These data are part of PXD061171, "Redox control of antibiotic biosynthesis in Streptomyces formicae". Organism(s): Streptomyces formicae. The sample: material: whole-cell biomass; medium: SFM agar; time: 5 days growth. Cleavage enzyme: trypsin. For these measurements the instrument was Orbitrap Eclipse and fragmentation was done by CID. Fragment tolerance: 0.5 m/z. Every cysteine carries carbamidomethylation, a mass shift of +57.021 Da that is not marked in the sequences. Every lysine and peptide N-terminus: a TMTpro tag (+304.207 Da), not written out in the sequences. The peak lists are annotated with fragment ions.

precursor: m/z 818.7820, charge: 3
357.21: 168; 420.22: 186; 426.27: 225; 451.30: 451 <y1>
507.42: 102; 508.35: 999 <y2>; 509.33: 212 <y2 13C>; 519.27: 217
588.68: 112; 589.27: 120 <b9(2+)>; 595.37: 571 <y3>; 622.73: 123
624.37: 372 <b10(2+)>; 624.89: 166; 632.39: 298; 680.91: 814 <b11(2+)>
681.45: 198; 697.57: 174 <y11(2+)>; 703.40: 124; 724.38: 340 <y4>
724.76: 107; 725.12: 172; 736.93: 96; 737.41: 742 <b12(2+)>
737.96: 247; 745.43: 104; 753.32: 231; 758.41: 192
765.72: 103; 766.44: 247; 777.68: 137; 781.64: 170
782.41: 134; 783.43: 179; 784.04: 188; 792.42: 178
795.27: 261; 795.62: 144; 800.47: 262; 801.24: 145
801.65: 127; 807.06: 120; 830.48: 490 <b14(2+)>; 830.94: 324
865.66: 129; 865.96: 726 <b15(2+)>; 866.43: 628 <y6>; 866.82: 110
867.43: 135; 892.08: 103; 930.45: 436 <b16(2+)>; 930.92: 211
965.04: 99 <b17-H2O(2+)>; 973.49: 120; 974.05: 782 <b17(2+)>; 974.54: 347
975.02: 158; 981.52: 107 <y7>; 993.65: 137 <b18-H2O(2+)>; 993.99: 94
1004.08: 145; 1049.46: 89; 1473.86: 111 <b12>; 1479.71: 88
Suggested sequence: TSGDSPIVDALIDAAESGK
Match confidence: 90%
Formula: C93[13C]14H178N22[15N]4O38 | Calculated monoisotopic mass: 2453.3146 Da | Matched intensity: 53% | Bonds covered: 11 of 18 | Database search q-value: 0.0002 | Observed mass: 2453.324 Da